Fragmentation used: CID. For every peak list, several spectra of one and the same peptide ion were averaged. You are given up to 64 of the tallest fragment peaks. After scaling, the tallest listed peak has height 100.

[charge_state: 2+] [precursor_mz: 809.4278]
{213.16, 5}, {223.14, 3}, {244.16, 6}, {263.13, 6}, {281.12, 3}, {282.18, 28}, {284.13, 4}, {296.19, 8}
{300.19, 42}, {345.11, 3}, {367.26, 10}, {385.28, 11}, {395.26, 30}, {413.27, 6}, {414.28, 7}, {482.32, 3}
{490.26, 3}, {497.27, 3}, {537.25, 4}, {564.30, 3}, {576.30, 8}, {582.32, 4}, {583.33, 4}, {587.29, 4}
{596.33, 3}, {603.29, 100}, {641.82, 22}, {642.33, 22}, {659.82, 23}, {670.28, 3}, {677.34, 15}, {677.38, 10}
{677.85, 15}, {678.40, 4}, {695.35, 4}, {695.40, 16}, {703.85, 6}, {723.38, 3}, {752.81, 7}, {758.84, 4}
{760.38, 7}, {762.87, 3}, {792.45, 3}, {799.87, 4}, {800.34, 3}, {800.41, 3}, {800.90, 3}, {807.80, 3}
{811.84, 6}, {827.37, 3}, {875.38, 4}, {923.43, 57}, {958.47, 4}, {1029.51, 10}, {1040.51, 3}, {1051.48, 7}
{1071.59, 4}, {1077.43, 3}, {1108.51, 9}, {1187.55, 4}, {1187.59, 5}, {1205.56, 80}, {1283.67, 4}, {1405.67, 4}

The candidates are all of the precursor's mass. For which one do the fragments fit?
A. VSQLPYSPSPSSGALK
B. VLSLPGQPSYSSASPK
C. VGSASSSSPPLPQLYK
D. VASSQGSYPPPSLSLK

VLSLPGQPSYSSASPK (B). Totals of matched b and y ions: 0 for A, 13 for B, 1 for C and 0 for D.

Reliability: 99%
Identified fragments: 244.16 is y2 | 576.30 is y6 | 923.43 is y9 | 1051.48 is y10 | 1108.51 is y11 | 1205.56 is y12 | 603.29 is y12 2+ | 659.82 is y13 2+ | 1405.67 is y14 | 300.19 is b3 | 413.27 is b4 | 695.40 is b7 | 792.45 is b8 | 1187.55 is y12-H2O | 282.18 is b3-H2O | 395.26 is b4-H2O | 677.38 is b7-H2O | 385.28 is a4 | 800.41 is parent-H2O 2+ | 800.90 is parent-NH3 2+ | 678.40 is b7-H2O 13C